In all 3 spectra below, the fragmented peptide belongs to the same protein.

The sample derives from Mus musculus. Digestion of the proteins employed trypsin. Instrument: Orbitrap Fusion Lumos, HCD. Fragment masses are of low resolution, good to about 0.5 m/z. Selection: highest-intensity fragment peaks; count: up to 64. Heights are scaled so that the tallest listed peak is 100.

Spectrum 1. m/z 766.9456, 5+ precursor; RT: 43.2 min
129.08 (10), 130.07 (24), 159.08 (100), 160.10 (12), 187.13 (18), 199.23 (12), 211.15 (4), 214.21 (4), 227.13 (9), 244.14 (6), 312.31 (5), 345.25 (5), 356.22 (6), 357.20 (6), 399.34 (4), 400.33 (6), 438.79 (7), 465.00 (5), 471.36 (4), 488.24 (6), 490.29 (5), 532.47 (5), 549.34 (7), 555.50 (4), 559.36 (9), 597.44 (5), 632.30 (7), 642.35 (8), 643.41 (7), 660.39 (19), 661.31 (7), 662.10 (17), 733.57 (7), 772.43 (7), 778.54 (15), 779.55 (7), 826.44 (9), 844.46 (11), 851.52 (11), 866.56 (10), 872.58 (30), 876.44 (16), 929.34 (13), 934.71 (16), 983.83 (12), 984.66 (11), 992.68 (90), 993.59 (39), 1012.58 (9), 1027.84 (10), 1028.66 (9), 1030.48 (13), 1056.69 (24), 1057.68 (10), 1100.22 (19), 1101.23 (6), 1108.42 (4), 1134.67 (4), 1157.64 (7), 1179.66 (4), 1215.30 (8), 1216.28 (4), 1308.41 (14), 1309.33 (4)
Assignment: TPLYGQPSWWGEDDSGAPSEDRHQEEPYSERPK
Estimated probability: 99%
Close rivals: -
Explained peaks: 129.08 y1-H2O, 130.07 y1-NH3, 159.08 imm(W), 199.23 b2, 227.13 y2-NH3, 244.14 y2, 312.31 b3, 400.33 y3, 438.79 y7^2+, 642.35 b6-H2O, 660.39 b6, 661.31 b6 isotope, 662.10 y16^3+, 778.54 y12^2+, 826.44 b8-H2O, 844.46 b8, 872.58 y23^3+, 876.44 y7, 934.71 y24^3+, 992.68 y16^2+, 1027.84 y17^2+, 1030.48 b9, 1056.69 y18^2+, 1100.22 y19^2+, 1134.67 y9, 1157.64 y20^2+, 1215.30 y21^2+, 1308.41 y23^2+

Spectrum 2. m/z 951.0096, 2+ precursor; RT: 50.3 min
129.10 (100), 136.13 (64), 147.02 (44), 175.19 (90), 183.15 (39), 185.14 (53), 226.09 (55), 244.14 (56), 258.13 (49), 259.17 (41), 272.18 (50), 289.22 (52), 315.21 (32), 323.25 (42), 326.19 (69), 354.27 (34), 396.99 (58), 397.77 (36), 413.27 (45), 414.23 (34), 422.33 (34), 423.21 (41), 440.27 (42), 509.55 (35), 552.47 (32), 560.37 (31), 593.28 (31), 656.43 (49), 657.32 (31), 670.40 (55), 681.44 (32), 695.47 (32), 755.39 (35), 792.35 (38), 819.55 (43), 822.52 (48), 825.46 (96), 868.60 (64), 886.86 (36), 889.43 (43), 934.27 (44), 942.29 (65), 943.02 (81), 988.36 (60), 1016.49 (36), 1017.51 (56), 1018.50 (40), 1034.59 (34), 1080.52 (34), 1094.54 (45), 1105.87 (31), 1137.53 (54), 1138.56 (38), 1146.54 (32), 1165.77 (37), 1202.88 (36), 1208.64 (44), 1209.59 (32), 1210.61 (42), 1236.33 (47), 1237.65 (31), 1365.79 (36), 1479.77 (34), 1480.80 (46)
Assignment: EELVQRIPEASLNFQK
Estimated probability: 99%
Close rivals: -
Explained peaks: 129.10 y1-H2O, 147.02 y1, 354.27 b3-H2O, 422.33 y3, 755.39 b6, 868.60 b7, 942.29 prec-H2O^2+, 1094.54 b9, 1146.54 y10, 1165.77 b10, 1365.79 b12, 1479.77 b13

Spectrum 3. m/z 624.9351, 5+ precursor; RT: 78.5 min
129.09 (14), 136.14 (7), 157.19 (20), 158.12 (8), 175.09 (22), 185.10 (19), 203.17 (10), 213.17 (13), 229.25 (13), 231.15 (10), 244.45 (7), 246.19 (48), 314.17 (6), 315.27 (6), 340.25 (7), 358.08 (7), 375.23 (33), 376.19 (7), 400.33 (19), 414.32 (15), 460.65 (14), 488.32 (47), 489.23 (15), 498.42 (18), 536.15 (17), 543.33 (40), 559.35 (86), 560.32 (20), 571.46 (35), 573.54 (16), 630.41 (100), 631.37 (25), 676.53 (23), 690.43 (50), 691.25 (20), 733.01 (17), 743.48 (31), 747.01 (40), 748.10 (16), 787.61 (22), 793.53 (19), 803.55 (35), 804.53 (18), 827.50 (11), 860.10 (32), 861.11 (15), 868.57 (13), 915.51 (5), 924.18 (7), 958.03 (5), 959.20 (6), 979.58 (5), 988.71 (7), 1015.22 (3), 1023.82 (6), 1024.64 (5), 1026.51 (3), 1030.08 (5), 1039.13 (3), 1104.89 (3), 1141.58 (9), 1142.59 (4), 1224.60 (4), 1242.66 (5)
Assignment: ASRLDFHAQDTHLILKETETALAALEAR
Estimated probability: 99%
Close rivals: -
Explained peaks: 157.19 y1-H2O, 175.09 y1, 229.25 y2-NH3, 246.19 y2, 375.23 y3, 376.19 y3 isotope, 400.33 a4, 414.32 b7^2+, 488.32 y4, 489.23 y4 isotope, 536.15 b14^3+, 543.33 b5, 559.35 y5, 560.32 y5 isotope, 571.46 b10^2+, 573.54 y11^2+, 630.41 y6, 631.37 y6 isotope, 690.43 b6, 691.25 b6 isotope, 743.48 y7, 747.01 b13^2+, 793.53 b21^3+, 803.55 b14^2+, 827.50 b7, 860.10 b15^2+, 924.18 b16^2+, 979.58 b17-H2O^2+, 988.71 b17^2+, 1026.51 b9, 1030.08 b18-H2O^2+, 1141.58 b10, 1142.59 b10 isotope, 1224.60 b11-H2O, 1242.66 b11

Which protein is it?
Centrosomal protein of 170 kDa protein B (Cep170b, Q80U49).